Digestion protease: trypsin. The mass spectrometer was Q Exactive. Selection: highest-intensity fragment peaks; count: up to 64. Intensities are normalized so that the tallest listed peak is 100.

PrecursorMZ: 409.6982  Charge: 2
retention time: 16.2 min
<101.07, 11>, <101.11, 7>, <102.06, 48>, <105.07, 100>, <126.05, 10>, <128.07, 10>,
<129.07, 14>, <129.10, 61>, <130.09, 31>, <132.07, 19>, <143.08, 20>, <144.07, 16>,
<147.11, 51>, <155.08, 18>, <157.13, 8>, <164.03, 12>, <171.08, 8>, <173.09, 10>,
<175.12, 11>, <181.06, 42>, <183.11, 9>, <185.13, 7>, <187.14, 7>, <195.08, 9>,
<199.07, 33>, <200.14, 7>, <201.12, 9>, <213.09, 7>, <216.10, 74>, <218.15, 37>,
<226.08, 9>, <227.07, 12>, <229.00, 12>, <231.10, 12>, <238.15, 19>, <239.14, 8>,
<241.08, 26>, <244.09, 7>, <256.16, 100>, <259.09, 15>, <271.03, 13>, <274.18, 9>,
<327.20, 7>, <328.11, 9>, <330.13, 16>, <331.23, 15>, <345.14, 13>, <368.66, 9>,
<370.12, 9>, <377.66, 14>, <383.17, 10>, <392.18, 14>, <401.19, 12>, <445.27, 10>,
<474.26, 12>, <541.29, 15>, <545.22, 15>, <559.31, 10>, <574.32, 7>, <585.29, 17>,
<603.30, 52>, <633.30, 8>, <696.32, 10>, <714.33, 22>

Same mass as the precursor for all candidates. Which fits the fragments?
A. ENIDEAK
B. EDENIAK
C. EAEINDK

Choice B (EDENIAK). Counting the matched b and y ions gives 3 for A, 5 for B and 2 for C.

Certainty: firm
Peak identities:
129.10 → y1-H2O
147.11 → y1
102.06 → a1
218.15 → y2
130.09 → y1-NH3
331.23 → y3
227.07 → b2-H2O
401.19 → precursor-NH3++
445.27 → y4
201.12 → y2-NH3
101.11 → immonium K
200.14 → y2-H2O
574.32 → y5